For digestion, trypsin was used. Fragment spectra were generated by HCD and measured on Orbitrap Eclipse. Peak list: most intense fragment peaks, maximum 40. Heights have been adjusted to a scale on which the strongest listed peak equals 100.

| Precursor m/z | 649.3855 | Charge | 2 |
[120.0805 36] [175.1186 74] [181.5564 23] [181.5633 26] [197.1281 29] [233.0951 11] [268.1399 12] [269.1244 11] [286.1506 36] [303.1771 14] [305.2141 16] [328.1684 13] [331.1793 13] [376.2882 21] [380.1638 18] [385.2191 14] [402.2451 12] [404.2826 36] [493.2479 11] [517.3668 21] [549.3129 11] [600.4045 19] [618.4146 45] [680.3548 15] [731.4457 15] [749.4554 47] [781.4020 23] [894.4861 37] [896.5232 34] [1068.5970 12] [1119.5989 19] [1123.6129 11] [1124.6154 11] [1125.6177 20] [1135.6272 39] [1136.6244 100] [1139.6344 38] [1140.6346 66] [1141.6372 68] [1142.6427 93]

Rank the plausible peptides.
1. [TMTpro]-VITMFVQR (confidence 99%)

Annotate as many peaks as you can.
120.0805 = F immonium, 175.1186 = y1, 233.0951 = int TM, 286.1506 = y2-NH3, 303.1771 = y2, 305.2141 = whole tag, 376.2882 = a1, 380.1638 = int TMF, 385.2191 = y3-NH3, 402.2451 = y3, 404.2826 = b1, 493.2479 = int ITMF, 517.3668 = b2, 549.3129 = y4, 600.4045 = b3-H2O, 618.4146 = b3, 680.3548 = y5, 731.4457 = b4-H2O, 749.4554 = b4, 781.4020 = y6, 894.4861 = y7, 896.5232 = b5